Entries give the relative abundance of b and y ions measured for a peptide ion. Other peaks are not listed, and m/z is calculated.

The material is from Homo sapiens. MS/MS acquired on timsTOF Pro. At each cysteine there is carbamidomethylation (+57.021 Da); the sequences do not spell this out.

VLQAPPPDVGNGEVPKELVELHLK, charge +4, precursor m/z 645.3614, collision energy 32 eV
213.160	47	b2+
341.218	100	b3+
397.256	42	y3+
412.255	61	b4+
509.308	33	b5+
510.340	49	y4+
603.366	58	y10++
606.361	28	b6+
639.382	19	y5+
652.900	26	y11++
717.422	36	y12++
738.451	19	y6+
745.932	62	y13++
802.954	33	y14++
818.441	22	b8+
831.465	52	y15++
851.535	18	y7+
880.999	20	y16++
938.512	41	y17++
980.578	34	y8+
987.039	8	y18++
1035.565	33	y19++
1084.092	26	y20++
1108.672	8	y9+
1205.725	38	y10+
1304.794	18	y11+

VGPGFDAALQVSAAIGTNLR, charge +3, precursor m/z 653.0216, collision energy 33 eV
402.246	39	y3+
458.240	35	b5+
503.294	51	y4+
560.315	67	y5+
573.267	60	b6+
644.304	54	b7+
673.399	46	y6+
715.341	60	b8+
744.436	53	y7+
815.473	67	y8+
828.425	100	b9+
902.505	16	y9+
956.484	81	b10+
1001.574	10	y10+
1055.552	58	b11+

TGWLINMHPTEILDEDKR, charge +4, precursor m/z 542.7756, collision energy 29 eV
303.214	24	y2+
345.156	72	b3+
418.241	24	y3+
458.240	24	b4+
547.283	27	y4+
608.314	16	y10++
662.310	100	y5+
676.844	55	y11++
697.350	32	b12++
742.364	33	y12++
775.394	45	y6+
799.386	30	y13++
811.406	36	b14++
855.928	30	y14++
888.479	44	y7+
912.470	36	y15++
1005.509	4	y16++
1017.521	23	y8+
1050.519	21	b9+
1118.569	19	y9+
1215.622	12	y10+

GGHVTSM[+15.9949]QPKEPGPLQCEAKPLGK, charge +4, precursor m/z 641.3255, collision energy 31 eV
414.271	42	y4+
451.742	100	y8++
452.225	26	b5+
542.366	18	y5+
613.403	39	y6+
661.812	82	b13++
686.293	52	b7+
710.338	70	b14++
742.446	47	y7+
766.880	85	b15++
814.351	50	b8+
902.476	79	y8+
1030.535	49	y9+
1039.499	39	b10+